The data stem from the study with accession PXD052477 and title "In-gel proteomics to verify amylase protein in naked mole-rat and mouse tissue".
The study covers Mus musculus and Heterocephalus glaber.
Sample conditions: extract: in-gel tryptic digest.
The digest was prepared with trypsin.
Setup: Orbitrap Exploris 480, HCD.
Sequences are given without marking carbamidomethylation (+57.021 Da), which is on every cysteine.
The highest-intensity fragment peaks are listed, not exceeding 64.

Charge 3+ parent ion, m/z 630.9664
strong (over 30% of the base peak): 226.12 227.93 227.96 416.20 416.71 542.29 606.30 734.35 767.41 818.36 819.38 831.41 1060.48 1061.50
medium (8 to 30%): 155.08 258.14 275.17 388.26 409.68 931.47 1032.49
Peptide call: TTTRDQDLEPGAPSM(ox)GAK
Certainty: 90%
Mods: oxidation on M15
Formula: C76H127N23O31S
Monoisotopic mass: 1889.8789 Da
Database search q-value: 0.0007
Measured neutral mass: 1889.877 Da
Residues whose order the peaks leave open: T1-D7, L8-E9, G11-A12, P13-M15, G16-K18
Ions assigned:
- 275.17: y3
- 606.30: y6
- 734.35: y8
- 831.41: y9
- 416.20: y9++
- 818.36: b7
- 409.68: b7++
- 1060.48: b9
- 258.14: y3-NH3
- 542.29: y6-CH4SO
- 767.41: y9-CH4SO
- 1032.49: a9
- 155.08: int PG
- 226.12: int PGA